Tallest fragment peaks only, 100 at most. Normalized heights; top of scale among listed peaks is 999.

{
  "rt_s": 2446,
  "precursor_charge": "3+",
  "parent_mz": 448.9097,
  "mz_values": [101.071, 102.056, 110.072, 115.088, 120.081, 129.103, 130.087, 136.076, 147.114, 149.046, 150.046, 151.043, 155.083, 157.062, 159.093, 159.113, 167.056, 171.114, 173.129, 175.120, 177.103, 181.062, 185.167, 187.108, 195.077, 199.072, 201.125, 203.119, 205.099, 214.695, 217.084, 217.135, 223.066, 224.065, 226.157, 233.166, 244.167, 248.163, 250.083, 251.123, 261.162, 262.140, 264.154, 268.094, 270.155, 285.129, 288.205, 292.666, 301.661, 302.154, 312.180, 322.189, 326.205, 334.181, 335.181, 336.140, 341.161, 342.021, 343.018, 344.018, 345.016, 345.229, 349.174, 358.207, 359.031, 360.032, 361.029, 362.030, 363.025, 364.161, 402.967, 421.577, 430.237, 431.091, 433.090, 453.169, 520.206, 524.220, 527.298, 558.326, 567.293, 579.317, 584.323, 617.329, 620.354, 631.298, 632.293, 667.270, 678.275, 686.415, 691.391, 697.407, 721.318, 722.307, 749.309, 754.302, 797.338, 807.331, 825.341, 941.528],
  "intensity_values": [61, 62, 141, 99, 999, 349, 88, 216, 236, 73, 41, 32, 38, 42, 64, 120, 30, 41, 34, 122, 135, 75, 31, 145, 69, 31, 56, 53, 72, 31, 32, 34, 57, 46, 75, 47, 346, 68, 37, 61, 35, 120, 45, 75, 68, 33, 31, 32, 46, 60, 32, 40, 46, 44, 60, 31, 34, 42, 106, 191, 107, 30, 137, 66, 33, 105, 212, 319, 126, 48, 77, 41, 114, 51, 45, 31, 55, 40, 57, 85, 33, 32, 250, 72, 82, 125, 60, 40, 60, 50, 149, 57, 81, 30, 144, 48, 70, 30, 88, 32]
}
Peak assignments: 101.071 -> a1, 120.081 -> imm(F), 129.103 -> y1-H2O, 130.087 -> y1-NH3, 147.114 -> y1, 159.093 -> imm(W), 226.157 -> y2-H2O, 244.167 -> y2, 264.154 -> y4++, 292.666 -> y5++, 341.161 -> int. GPW, 527.298 -> y4, 567.293 -> y5-NH3, 584.323 -> y5, 631.298 -> b5-NH3, 697.407 -> y6, 941.528 -> y8
First choice: QM[Oxidation]KPFLGPWPK (near certain)
Mods: oxidation on M2
Precursor mass error: +0.9 ppm
Share of listed intensity explained: 33%
Bond coverage: 6 of 10
From protein: Altered inheritance of mitochondria protein 9, mitochondrial (AIM9, P40053)
Neutral mass: 1343.707 Da

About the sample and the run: Biological source: Saccharomyces cerevisiae. Recorded for this sample: material: mitochondria; method: Orbitrap Exploris 480, DDA positive mode. The peptides result from digestion with trypsin.